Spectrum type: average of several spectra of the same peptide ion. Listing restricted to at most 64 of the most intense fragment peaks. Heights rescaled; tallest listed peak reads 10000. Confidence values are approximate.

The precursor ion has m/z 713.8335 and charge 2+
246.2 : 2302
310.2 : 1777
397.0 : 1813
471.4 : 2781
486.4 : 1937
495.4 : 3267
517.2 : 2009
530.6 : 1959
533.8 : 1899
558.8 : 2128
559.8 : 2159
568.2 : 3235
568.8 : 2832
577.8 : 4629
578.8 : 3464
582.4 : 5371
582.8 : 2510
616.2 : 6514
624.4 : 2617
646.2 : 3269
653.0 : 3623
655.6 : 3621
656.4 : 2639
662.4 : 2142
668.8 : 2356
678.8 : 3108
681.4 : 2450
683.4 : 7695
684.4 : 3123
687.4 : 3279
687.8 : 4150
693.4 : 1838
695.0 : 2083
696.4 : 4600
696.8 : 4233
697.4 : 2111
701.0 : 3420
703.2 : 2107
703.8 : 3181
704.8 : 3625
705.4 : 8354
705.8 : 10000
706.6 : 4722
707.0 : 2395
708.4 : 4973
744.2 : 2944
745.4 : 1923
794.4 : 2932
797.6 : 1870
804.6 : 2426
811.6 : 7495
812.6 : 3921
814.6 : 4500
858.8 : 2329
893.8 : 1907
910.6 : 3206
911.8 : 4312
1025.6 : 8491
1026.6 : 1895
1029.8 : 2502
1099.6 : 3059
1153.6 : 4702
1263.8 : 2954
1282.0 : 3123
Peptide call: SWQDVQTSNAYK
How sure: 99%
Mods: none | Formula: C62H91N17O22 | Monoisotopic mass: 1425.6525 Da | Explained intensity: 29% | Bonds covered: 8 of 11
Matched peaks:
m/z 246.2: a2
m/z 310.2: y2
m/z 495.4: y4
m/z 517.2: b4
m/z 582.4: y5
m/z 683.4: y6
m/z 684.4: y6 iso1
m/z 704.8: precursor-H2O(2+)
m/z 794.4: y7-NH3
m/z 811.6: y7
m/z 812.6: y7 iso1
m/z 910.6: y8
m/z 1025.6: y9
m/z 1026.6: y9 iso1
m/z 1099.6: b10-H2O
m/z 1153.6: y10

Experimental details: organism=Danio rerio. Tandem mass spectra were obtained by CID. Fragment masses are of low resolution, good to about 0.5 m/z.